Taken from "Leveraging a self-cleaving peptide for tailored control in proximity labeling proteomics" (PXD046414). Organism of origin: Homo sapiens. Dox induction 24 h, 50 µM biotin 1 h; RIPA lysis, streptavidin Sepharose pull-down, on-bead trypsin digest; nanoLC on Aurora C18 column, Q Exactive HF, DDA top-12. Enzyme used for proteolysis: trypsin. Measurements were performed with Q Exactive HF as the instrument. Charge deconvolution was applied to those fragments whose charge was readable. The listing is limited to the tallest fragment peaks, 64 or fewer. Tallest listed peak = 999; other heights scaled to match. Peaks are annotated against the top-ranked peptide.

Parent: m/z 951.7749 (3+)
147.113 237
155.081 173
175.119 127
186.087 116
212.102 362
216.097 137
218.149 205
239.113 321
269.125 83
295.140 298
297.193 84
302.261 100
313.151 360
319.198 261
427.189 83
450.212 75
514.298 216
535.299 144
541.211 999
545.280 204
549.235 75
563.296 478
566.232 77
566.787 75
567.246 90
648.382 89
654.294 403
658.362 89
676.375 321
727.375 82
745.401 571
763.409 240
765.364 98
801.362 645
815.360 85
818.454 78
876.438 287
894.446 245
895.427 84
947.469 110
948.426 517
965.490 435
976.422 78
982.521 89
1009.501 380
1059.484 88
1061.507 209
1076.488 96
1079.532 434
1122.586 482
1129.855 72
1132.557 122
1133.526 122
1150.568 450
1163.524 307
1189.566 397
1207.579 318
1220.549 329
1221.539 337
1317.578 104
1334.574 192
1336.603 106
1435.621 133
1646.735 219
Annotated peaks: 147.113 y1 +K, 218.149 y2 +A, 319.198 y3 +T, 541.211 y4 +C[+119.0041], 654.294 y5 +I, 801.362 y6 +F, 948.426 y7 +F, 1076.488 y8 +Q, 1163.524 y9 +S, 1220.549 y10 +G, 1334.574 y11 +N, 1435.621 y12 +T, 1646.735 y14 +PN, 239.113 b2 +HT, 450.212 b5 +GPG, 563.296 b6 +I, 676.375 b7 +L, 763.409 b8 +S, 894.446 b9 +M, 965.490 b10 +A, 1079.532 b11 +N, 1150.568 b12 +A, 1207.579 b13 +G, 1059.484 y8-NH3, 1317.578 y11-NH3, 815.360 y14-NH3++, 545.280 b6-H2O, 658.362 b7-H2O, 745.401 b8-H2O, 876.438 b9-H2O, 947.469 b10-H2O, 1061.507 b11-H2O, 1132.557 b12-H2O, 1133.526 b12-NH3, 566.787 b12-H2O++, 1189.566 b13-H2O, 535.299 a6, 648.382 a7, 155.081 int(GP), 186.087 int(AN), 212.102 int(PN), 216.097 int(NT), 269.125 int(GPN), 295.140 int(PNT-H2O), 313.151 int(PNT)
Rank 1: HTGPGILSMANAGPNTNGSQFFIC[+119.0041]TAK
Posterior probability: 40%